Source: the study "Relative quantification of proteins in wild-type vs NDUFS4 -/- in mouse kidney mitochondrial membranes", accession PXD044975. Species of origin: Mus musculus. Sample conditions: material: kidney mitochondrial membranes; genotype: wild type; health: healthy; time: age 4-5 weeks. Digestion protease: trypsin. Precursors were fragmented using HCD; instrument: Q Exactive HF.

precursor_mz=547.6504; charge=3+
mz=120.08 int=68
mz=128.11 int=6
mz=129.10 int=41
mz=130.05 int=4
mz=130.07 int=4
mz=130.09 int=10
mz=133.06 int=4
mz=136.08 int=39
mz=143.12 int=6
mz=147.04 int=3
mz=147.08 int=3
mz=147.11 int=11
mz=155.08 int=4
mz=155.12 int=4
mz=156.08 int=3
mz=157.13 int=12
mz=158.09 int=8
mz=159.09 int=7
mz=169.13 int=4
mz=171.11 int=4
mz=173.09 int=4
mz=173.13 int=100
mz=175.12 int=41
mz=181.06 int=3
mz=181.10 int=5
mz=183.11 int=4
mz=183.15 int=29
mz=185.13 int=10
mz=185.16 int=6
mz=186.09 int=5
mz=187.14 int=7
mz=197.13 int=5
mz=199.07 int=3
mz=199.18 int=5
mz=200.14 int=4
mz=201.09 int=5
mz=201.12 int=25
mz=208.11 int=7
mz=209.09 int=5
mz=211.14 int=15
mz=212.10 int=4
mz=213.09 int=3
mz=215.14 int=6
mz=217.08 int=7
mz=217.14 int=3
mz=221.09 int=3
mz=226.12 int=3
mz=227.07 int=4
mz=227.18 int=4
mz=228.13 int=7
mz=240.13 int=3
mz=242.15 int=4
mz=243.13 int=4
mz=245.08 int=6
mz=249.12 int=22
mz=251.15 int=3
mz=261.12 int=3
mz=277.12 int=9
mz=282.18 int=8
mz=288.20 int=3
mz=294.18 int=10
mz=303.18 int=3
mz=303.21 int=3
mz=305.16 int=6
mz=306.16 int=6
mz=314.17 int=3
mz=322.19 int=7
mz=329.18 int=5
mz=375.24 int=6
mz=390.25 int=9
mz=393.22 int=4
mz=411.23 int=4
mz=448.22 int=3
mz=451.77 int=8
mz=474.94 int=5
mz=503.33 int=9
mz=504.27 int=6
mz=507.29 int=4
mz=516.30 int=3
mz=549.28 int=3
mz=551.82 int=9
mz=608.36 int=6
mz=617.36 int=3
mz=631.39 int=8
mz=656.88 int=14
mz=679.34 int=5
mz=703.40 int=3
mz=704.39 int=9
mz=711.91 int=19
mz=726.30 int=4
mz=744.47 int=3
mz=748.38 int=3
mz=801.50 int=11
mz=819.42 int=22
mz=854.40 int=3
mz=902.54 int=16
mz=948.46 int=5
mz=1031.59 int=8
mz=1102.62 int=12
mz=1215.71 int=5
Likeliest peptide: TVQPLAETGLQLSKR, probability 99%
Calculated mass: 1639.9257 Da
Share of listed intensity explained: 38%
Bond coverage: 13 of 14
Measured neutral mass: 1639.929 Da
Termini: one end was not made by the enzyme
Residues whose order the peaks leave open: T1-V2
Peak assignments: 158.09 is y1-NH3; 173.13 is a2; 175.12 is y1; 183.11 is b2-H2O; 201.12 is b2; 282.18 is internal-PLA; 303.21 is y2; 314.17 is internal-LAE; 329.18 is b3; 390.25 is y3; 411.23 is internal-PLAE; 451.77 is y8^2; 503.33 is y4; 507.29 is y9-H2O^2; 516.30 is y9^2; 551.82 is y10^2; 608.36 is y11^2; 631.39 is y5; 656.88 is y12^2; 711.91 is y13-H2O^2; 744.47 is y6; 801.50 is y7; 902.54 is y8; 1031.59 is y9; 1102.62 is y10; 1215.71 is y11